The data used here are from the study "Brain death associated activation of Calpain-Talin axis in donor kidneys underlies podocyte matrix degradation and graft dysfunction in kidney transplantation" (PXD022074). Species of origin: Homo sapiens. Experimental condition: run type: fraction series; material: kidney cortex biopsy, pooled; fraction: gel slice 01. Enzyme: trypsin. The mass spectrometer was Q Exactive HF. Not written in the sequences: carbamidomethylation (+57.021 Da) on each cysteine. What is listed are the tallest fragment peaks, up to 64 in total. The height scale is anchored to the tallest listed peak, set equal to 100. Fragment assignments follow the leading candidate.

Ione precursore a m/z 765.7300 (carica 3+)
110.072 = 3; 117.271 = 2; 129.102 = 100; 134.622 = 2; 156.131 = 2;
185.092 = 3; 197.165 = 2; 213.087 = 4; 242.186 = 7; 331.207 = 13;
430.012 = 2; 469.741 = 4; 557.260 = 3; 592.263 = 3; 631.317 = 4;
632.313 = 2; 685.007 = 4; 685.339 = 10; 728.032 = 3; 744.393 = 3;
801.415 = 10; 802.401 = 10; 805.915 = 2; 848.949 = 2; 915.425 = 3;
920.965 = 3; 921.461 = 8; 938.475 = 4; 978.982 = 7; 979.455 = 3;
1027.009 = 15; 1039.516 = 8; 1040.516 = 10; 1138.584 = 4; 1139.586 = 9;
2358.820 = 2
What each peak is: 1027.01 y20++; 331.21 y3; 685.34 b7; 801.42 y8; 1040.52 y10 iso1; 1139.59 b11-NH3; 921.46 y9-NH3; 1039.52 y10; 242.19 b2; 631.32 y6; 469.74 y9++; 213.09 PD internal; 938.48 y9; 1138.58 y11; 685.01 y20+++; 110.07 imm. H; 557.26 y5-NH3; 744.39 y7; 185.09 PD-CO internal; 920.97 y18++; 848.95 y16++
Peptide matches:
1. IKPDGSSLMNIVTHGIGENGVR selected as M+1 (0.60)
2. IKPDGSSLMN[+0.9840]IVTHGIGENGVR (0.25)
Source protein: Low-density lipoprotein receptor-related protein 2 (LRP2, P98164)
Residues: 2127-2148
Taxon: Homo sapiens
Measured neutral mass: 2294.168 Da (M+1 peak)